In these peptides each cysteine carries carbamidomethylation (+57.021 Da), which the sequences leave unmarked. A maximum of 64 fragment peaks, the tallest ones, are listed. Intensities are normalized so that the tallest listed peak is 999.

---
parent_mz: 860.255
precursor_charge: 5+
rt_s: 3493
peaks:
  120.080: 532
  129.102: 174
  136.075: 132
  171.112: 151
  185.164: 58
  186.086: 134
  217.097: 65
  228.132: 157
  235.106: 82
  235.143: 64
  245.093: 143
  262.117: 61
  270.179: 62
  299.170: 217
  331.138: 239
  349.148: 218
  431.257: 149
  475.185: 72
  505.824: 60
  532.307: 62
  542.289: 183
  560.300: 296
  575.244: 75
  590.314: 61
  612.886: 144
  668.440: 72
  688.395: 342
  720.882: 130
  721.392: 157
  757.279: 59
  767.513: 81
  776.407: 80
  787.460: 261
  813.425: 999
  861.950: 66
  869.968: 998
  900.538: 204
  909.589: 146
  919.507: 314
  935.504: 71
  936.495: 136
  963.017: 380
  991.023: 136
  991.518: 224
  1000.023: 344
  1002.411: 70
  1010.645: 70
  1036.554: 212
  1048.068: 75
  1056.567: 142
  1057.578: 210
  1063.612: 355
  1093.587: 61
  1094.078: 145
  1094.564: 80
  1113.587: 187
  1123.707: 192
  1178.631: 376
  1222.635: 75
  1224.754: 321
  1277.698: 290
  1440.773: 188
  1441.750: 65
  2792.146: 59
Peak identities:
* 431.26 = y4
* 560.30 = y5 +E
* 688.40 = y6 +K
* 787.46 = y7 +V
* 900.54 = y8 +L
* 1063.61 = y9 +Y
* 532.31 = y9++
* 1178.63 = y10 +D
* 1277.70 = y11 +V
* 1440.77 = y12 +Y
* 720.88 = y12++
* 813.43 = y14++ +GQ
* 869.97 = y15++ +I
* 919.51 = y16++ +V
* 963.02 = y17++ +S
* 1036.55 = y18++ +F
* 1093.59 = y19++ +N
* 129.10 = b2++ +KK
* 668.44 = b6
* 767.51 = b7 +V
* 909.59 = b9 +AA
* 1010.65 = b10 +T
* 505.82 = b10++
* 1123.71 = b11 +I
* 1224.75 = b12 +T
* 612.89 = b12++
* 935.50 = b18++
* 1000.02 = b19++ +E
* 1056.57 = b20++ +I
* 1113.59 = b21++ +N
* 542.29 = y5-H2O
* 776.41 = y13-NH3++
* 991.02 = b19-H2O++
* 991.52 = b19-NH3++
* 1048.07 = b20-NH3++
* 171.11 = int(GL)
* 186.09 = int(QG)
* 217.10 = int(FS-H2O)
* 228.13 = int(IN)
* 235.11 = int(FS)
* 245.09 = int(PM(+15.99))
* 262.12 = int(NF)
* 270.18 = int(GLV)
* 299.17 = int(LQG)
* 331.14 = int(NFS-H2O)
* 349.15 = int(NFS)
* 475.19 = int(PM(+15.99)TE)
* 120.08 = imm F
* 136.08 = imm Y
Putative IDs:
* KKLQGLVAATITPM(+15.99)TENGEINFSVIGQYVDYLVKEQGVK: 0.99
PTMs: oxidation on M14
Elemental formula: C193H314N48O60S
Theoretical neutral mass: 4296.2716 Da
Bond coverage: 24 of 38
Precursor neutral mass: 4296.239 Da

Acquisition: organism=Homo sapiens. Proteins were subjected to digestion with trypsin. For these spectra the fragmentation method was HCD.